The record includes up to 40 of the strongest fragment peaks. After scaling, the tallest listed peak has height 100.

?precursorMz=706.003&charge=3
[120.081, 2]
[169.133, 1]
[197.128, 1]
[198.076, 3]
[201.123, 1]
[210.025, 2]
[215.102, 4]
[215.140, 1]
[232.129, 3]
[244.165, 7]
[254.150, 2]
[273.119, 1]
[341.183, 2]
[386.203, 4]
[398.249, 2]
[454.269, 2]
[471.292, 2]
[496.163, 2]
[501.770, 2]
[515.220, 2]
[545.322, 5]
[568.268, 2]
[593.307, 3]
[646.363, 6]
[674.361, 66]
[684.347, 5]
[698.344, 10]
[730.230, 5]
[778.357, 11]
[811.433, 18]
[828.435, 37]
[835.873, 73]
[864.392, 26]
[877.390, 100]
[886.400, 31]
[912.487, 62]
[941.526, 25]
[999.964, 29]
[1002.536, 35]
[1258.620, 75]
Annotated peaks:
232.129	y2 +NV
398.249	b3 +RQI
545.322	b4 +F
674.361	b5 +E
828.435	b7 +PG
941.526	b8 +L
1258.620	b11 +GME
698.344	b12^2 +H
778.357	b13^2 +C(cam)
835.873	b14^2 +D
886.400	b15^2 +T
999.964	b17^2 +LN
215.102	y2-NH3
877.390	b15-H2O^2
646.363	a5
197.128	internal TL-H2O
215.140	internal TL
120.081	imm. F
Plausible peptides:
* RQIFEPGLGMEHC(cam)DTLNV [99%]
Modifications: carbamidomethylation on C13
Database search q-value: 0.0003
Protein match: Calponin-1 (CNN1, P51911)
Residues: 226-243
Measured neutral mass: 2114.987 Da
Peptide ends: one end was not made by the enzyme
Order not fixed by the main ion series: R1-I3, P6-G7, G9-E11

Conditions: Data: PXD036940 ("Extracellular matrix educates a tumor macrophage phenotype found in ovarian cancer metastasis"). organism=Homo sapiens. Experimental condition: clinical group: ovarian cancer metastasis; extract: ECM enrichment, urea solubilization, trypsin digest. Proteolysis was carried out with trypsin. MS/MS acquired on Q Exactive.